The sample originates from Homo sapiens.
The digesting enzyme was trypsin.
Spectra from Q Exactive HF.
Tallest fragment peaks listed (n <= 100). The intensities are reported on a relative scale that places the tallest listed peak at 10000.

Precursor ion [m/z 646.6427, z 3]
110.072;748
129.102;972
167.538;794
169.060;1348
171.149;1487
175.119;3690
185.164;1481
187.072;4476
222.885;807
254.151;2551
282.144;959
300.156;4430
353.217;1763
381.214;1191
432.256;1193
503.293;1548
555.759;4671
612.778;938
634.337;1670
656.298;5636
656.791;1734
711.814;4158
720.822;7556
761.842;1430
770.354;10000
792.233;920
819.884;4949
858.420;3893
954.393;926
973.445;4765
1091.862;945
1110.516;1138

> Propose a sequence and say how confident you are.
EGIVVESNHDSHMAKER
Match confidence: very high
Lower-ranked matches: none close

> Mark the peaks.
- 110.072: imm H
- 169.060: b2-H2O
- 175.119: y1
- 187.072: b2
- 282.144: b3-H2O
- 300.156: b3
- 381.214: b4-H2O
- 432.256: y3
- 503.293: y4
- 555.759: y9++
- 612.778: y10++
- 634.337: y5
- 656.298: y11++
- 711.814: y12-H2O++
- 720.822: y12++
- 761.842: y13-NH3++
- 770.354: y13++
- 819.884: y14++
- 858.420: y7
- 973.445: y8
- 1110.516: y9

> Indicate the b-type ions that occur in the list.
b2 and b3.

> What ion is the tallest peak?
m/z 770.354 is assigned as y13++, that is, the last 13 residues (VESNHDSHMAKER), charge 2+.

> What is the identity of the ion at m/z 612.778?
m/z 612.778: y10++, the last 10 residues (NHDSHMAKER), charge 2+.